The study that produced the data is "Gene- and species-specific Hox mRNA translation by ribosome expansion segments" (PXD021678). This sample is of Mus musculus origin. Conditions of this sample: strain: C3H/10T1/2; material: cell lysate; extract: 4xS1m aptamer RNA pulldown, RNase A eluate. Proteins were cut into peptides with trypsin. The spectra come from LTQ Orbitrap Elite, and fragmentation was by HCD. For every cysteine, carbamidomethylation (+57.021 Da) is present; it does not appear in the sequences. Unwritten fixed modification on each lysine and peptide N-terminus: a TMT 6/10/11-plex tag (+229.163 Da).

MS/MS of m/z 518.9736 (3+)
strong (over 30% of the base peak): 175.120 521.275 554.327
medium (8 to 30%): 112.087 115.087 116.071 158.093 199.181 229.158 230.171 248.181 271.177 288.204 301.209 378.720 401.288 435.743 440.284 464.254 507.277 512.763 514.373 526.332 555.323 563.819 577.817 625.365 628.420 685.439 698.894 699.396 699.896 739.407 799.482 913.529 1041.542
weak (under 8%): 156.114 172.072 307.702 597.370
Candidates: {"ARNANNGNLLLR": 0.99}
Chemical formula: C62[13C]4H116N23[15N]O19
Error: +2.4 ppm
Explained intensity: 76%
Cleavages seen: 10 of 11
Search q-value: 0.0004
Order taken from the database: N3-A4
Ion assignments:
b8^2+: 521.275
y1: 175.120
b3-NH3: 554.327
y2: 288.204
b7^2+: 464.254
y3: 401.288
b9^2+: 577.817
y6: 685.439
y1-NH3: 158.093
y2-NH3: 271.177
b2-NH3: 440.284
y4: 514.373
intact tag: 230.171
b4-NH3: 625.365
y7: 799.482
imm R-NH3: 112.087
b2^2+: 229.158
b8: 1041.542
b5^2+: 378.720
b8-NH3^2+: 512.763
b1: 301.209
b5-NH3: 739.407
b6^2+: 435.743
y5: 628.420
y8: 913.529
internal NG: 172.072